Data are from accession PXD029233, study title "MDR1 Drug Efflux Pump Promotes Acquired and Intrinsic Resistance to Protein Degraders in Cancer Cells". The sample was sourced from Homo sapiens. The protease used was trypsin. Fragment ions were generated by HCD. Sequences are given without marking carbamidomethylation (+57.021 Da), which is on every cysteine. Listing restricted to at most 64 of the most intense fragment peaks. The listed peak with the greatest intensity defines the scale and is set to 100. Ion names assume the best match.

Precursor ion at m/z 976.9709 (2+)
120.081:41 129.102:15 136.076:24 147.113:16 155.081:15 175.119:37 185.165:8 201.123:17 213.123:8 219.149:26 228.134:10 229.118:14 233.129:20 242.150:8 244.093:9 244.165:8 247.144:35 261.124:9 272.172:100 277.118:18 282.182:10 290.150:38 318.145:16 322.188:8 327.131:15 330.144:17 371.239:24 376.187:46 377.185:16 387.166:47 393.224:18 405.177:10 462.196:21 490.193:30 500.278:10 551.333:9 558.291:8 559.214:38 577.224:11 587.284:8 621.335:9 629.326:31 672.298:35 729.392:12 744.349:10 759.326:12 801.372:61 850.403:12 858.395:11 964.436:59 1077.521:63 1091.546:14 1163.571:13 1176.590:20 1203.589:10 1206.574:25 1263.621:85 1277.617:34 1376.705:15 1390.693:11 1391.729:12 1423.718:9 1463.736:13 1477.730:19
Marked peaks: 175.119 = y1 +R | 272.172 = y2 +P | 371.239 = y3 +V | 500.278 = y4 +E | 629.326 = y5 +E | 744.349 = y6 +D | 801.372 = y7 +G | 964.436 = y8 +Y | 1077.521 = y9 +L | 1176.590 = y10 +V | 1263.621 = y11 +S | 1376.705 = y12 +I | 1463.736 = y13 +S | 327.131 = b3 +[Carbamyl]-EGP | 490.193 = b4 +Y | 577.224 = b5 +S | 559.214 = b5-H2O | 672.298 = b6-H2O | 759.326 = b7-H2O | 858.395 = b8-H2O | 462.196 = a4 | 155.081 = GP internal | 201.123 = SI internal | 229.118 = EV internal | 233.129 = PY-CO internal | 261.124 = PY internal | 318.145 = GPY internal | 405.177 = GPYS internal | 136.076 = imm(Y)
Putative IDs:
  [Carbamyl]-EGPYSISVLYGDEEVPR - probable
Elemental formula: C86H129N21O31
Intensity explained: 58%
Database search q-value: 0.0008
Source protein: Filamin-A (FLNA, P21333)
Organism: Homo sapiens
Observed mass: 1951.927 Da
Order not shown by the fragments: E1-P3